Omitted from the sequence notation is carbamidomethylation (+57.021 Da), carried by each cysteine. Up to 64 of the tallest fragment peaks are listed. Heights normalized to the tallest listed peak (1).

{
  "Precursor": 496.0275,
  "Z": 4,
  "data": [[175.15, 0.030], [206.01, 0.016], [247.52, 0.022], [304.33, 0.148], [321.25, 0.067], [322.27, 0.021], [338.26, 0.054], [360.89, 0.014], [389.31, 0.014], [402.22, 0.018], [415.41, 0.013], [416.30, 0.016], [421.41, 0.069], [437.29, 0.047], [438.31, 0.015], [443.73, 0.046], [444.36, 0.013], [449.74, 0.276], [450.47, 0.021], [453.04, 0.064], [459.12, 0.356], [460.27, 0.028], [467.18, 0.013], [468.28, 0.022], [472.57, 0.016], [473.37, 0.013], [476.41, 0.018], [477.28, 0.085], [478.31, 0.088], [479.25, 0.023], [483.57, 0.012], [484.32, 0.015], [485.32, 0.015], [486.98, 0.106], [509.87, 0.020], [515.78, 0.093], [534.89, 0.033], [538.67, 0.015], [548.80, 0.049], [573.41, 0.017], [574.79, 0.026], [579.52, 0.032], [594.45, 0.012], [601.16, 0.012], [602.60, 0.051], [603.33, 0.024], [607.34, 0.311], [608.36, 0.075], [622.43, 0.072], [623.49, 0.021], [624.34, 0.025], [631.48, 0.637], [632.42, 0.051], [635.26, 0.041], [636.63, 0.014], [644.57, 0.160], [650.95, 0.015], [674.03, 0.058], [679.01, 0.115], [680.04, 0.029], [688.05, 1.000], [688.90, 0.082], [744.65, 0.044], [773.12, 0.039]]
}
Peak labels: {"y1": 175.15, "y3": 437.29, "y5": 607.34, "y5²⁺": 304.33, "b12²⁺": 631.48, "b13²⁺": 688.05, "b13³⁺": 459.12, "b15²⁺": 773.12, "b15³⁺": 515.78, "b13-H2O²⁺": 679.01, "b4-NH3 or y4-NH3": 477.28, "y3+i": 438.31, "y5+i": 608.36}
Interpretation: EHVKDPATVVQGILGVYR
Reliability: very high
Formula: C89H145N25O26 | Monoisotopic mass: 1980.0793 Da | Precursor mass error: +0.8 ppm | Matched intensity: 59% | Backbone bonds with an ion: 4 of 17 | Neutral mass: 1980.081 Da | Order taken from the database: E1-G12, L14-G15, V16-Y17

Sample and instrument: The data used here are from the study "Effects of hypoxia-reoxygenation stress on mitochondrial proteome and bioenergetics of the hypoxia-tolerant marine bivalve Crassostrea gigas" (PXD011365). Source organism: Magallana gigas. Experimental condition: material: gill mitochondria; extract: phosphoprotein-enriched mitochondrial proteins. enzyme=trypsin. Fragment masses are of low resolution, good to about 0.5 m/z.